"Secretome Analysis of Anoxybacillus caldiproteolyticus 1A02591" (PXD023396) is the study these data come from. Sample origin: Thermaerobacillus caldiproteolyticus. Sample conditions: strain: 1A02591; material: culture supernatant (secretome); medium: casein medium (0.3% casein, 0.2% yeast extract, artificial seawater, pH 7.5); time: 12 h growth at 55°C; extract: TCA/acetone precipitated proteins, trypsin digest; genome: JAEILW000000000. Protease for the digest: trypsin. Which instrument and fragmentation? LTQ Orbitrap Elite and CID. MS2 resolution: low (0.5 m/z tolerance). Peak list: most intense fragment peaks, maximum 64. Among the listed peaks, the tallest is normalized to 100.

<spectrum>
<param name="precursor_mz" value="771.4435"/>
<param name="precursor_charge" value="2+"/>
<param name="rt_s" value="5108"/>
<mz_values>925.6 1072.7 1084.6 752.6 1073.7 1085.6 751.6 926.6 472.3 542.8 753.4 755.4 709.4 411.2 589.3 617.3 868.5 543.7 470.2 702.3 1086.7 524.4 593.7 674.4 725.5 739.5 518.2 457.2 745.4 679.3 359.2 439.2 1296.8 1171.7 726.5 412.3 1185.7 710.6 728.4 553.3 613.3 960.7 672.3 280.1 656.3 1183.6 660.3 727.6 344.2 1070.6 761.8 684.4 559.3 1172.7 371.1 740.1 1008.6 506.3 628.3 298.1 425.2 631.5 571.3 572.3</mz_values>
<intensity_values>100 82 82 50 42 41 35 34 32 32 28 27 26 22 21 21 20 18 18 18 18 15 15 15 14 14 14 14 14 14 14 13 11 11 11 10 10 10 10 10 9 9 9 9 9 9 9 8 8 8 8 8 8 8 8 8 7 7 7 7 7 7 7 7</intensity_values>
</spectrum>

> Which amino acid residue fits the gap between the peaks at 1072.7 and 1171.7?
With a residue mass of 99.1, valine (V) matches the gap of 99.0.

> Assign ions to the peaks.
359.2 = y(3), 472.3 = y(4), 571.3 = y(5), 868.5 = y(8), 925.6 = y(9), 1072.7 = y(10), 1171.7 = y(11), 679.3 = y(13)++, 371.1 = b(4), 470.2 = b(5), 617.3 = b(6), 674.4 = b(7), 1070.6 = b(11), 1183.6 = b(12), 1296.8 = b(13), 553.3 = y(5)-H2O, 656.3 = b(7)-H2O, 755.4 = b(8)-H2O, 589.3 = a(6), 745.4 = a(8), 926.6 = y(9) isotope, 1073.7 = y(10) isotope, 1172.7 = y(11) isotope

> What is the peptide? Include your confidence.
1. LAADVM[+15.9949]GVPTVLIAR | firm

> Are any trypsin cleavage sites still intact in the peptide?
Count: 0.